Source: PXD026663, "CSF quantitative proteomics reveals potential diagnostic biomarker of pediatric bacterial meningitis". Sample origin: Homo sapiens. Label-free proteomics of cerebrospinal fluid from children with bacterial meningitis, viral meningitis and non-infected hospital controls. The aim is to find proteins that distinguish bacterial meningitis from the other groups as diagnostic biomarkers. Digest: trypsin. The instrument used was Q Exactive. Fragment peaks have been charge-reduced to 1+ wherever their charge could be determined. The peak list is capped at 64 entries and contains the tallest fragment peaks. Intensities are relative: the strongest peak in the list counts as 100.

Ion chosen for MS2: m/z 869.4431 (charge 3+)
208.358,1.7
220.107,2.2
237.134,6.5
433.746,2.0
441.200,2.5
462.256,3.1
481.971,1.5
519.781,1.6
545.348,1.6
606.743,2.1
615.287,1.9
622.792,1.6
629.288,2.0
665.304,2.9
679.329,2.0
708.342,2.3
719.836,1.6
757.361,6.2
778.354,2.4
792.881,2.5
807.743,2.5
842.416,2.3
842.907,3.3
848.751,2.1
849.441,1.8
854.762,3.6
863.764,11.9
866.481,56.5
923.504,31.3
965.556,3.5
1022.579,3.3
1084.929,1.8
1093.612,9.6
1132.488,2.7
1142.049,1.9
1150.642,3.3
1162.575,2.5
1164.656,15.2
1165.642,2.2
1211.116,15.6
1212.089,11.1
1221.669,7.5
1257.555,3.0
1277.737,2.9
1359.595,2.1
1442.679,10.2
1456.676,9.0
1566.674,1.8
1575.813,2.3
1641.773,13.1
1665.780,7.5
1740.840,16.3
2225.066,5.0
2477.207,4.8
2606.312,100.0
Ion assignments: y(5) at 545.348, y(8) at 866.481, y(8)^2+ at 433.746, y(9) at 965.556, y(10) at 1093.612, y(11) at 1164.656, y(12) at 1277.737, y(19) at 2225.066, y(20)^2+ at 1162.575, y(21)^2+ at 1211.116, y(21)^3+ at 807.743, b(10)^2+ at 665.304, b(11) at 1442.679, b(12)^2+ at 757.361, b(13) at 1641.773, b(14) at 1740.840, precursor-17^3+ at 863.764, precursor at 2606.312, internal PVDE at 441.200
Shortlist:
1) K[+57.0215]PVDEYKDC[+57.0215]HLAQVPSHTVVAR (very low)
2) [+57.0215]-KPVDEYKDC[+57.0215]HLAQVPSHTVVAR (very low)
Observed mass: 2605.307 Da